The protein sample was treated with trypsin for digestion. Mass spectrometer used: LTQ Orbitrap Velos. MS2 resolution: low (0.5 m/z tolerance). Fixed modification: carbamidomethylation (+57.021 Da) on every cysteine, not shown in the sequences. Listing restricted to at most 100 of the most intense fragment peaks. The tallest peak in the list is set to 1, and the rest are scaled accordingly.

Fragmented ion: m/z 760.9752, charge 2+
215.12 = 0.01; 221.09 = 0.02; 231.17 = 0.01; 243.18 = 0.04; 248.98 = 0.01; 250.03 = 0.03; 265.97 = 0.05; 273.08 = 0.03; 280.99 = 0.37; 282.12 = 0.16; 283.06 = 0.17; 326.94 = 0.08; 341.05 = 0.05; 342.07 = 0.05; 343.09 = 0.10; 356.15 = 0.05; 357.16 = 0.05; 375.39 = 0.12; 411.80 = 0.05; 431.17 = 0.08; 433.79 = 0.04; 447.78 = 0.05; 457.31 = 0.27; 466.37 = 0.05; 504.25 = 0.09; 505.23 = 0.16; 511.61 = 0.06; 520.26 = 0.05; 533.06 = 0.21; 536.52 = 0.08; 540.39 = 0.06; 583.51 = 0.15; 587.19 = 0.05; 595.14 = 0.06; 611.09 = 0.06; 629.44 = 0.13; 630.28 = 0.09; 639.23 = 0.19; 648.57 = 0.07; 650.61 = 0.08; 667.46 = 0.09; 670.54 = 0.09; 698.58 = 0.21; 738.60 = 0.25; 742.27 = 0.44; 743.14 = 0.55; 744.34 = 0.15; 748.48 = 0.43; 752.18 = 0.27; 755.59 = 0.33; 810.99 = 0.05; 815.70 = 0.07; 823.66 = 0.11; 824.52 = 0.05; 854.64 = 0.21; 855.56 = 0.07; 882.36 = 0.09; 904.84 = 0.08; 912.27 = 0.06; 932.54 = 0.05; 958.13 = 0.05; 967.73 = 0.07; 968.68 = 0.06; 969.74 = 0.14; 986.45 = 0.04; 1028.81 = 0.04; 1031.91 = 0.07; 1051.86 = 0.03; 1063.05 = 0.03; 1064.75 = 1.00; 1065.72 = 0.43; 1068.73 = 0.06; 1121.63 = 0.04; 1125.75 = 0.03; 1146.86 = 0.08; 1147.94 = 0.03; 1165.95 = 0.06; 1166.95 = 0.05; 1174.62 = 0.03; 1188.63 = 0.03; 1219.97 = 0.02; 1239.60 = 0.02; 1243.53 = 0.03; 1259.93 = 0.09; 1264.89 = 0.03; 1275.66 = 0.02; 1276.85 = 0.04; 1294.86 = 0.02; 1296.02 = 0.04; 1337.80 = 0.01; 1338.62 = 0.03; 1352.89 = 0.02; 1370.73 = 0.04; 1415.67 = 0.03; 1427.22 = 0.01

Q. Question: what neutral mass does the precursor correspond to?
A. Mass (neutral) 1519.936 Da, computed as (m/z − 1.00728) × 2.

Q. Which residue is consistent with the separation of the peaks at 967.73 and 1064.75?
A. The spacing of 97.02 matches proline (P), whose residue mass is 97.05.

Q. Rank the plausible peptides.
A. LLETPLVGPLIISR (confident, 99%)

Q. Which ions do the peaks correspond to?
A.
m/z 375.39: y3
m/z 457.31: b4
m/z 533.06: y10++
m/z 536.52: b5-H2O
m/z 583.51: y5-H2O or y11++
m/z 667.46: b6
m/z 698.58: y6
m/z 738.60: a7 or y7-NH3
m/z 748.48: b7-H2O
m/z 752.18: p-H2O++
m/z 755.59: y7
m/z 823.66: b8
m/z 824.52: b8 isotope
m/z 854.64: y8
m/z 855.56: y8 isotope
m/z 967.73: y9
m/z 1064.75: y10
m/z 1065.72: y10 isotope
m/z 1146.86: b11
m/z 1147.94: b11 isotope
m/z 1165.95: y11
m/z 1166.95: y11 isotope
m/z 1259.93: b12
m/z 1276.85: y12-H2O
m/z 1294.86: y12

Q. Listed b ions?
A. b4, b6, b8, b11 and b12.